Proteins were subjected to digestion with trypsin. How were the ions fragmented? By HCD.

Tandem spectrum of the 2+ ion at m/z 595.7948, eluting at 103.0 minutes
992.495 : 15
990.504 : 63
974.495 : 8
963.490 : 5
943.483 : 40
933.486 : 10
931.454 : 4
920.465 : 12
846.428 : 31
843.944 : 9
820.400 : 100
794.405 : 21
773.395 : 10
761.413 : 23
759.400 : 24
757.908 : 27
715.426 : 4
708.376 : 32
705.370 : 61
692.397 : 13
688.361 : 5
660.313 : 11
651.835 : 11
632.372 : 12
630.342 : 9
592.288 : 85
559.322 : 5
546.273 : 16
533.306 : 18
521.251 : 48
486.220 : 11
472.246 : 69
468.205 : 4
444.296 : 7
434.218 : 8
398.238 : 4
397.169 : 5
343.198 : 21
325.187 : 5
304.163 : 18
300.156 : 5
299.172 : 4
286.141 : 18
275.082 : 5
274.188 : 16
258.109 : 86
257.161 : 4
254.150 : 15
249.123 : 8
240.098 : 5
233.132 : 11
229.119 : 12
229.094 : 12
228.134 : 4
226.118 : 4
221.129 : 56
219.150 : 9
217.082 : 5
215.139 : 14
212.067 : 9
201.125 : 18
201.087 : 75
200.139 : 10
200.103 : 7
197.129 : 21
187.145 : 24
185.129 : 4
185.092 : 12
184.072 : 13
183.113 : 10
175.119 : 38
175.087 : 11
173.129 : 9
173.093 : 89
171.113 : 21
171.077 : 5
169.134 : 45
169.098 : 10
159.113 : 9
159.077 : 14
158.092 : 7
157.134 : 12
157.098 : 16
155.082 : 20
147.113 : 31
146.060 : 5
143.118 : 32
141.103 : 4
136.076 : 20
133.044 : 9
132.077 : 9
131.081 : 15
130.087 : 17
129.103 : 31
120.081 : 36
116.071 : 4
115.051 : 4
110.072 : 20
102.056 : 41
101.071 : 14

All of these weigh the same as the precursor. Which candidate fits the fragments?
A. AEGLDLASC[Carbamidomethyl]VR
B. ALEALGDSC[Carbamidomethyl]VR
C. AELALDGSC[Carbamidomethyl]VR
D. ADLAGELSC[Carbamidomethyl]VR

Which one? A, AEGLDLASC[Carbamidomethyl]VR. Matched fragment ions of the b and y series: 12 for A, 5 for B, 6 for C and 6 for D.

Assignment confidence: secure
Peak assignments:
102.056 → E immonium
133.044 → C(cam) immonium
158.092 → y1-NH3
173.093 → a2
175.119 → y1
201.087 → b2
240.098 → b3-H2O
257.161 → y2-NH3
258.109 → b3
274.188 → y2
286.141 → int GLD
300.156 → int EGL
434.218 → y3
468.205 → b5-H2O
486.220 → b5
521.251 → y4
592.288 → y5
705.370 → y6
820.400 → y7
933.486 → y8
990.504 → y9